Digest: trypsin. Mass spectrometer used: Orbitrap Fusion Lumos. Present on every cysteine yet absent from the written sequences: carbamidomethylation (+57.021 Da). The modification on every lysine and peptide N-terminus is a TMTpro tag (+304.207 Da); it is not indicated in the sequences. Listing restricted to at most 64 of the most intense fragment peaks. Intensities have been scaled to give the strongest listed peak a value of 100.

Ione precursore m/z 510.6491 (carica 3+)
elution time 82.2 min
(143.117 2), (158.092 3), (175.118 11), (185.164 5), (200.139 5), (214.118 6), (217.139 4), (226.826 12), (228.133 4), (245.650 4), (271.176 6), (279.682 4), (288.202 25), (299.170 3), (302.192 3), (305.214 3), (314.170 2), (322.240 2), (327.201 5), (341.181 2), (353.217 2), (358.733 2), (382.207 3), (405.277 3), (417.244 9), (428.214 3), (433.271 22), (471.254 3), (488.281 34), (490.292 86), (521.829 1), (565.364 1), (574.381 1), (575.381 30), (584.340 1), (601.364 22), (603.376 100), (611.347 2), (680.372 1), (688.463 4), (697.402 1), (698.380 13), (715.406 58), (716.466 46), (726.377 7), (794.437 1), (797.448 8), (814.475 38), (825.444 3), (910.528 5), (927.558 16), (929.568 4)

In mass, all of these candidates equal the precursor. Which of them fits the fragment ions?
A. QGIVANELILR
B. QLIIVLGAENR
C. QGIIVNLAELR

The answer is QGIIVNLAELR, option C. Matched ions (b and y): 6 for A, 2 for B and 13 for C.

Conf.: very strong
Labelled peaks: 175.118 y1, 288.202 y2, 417.244 y3, 488.281 y4, 601.364 y5, 715.406 y6, 814.475 y7, 927.558 y8, 433.271 b1, 490.292 b2, 603.376 b3, 716.466 b4, 929.568 b6, 158.092 y1-NH3, 271.176 y2-NH3, 471.254 y4-NH3, 584.340 y5-NH3, 697.402 y6-H2O, 698.380 y6-NH3, 797.448 y7-NH3, 910.528 y8-NH3, 405.277 a1, 575.381 a3, 688.463 a4, 200.139 int(NL-CO), 214.118 int(VN), 228.133 int(NL), 299.170 int(NLA), 314.170 int(LAE), 327.201 int(IVN), 428.214 int(NLAE), 305.214 cleaved tag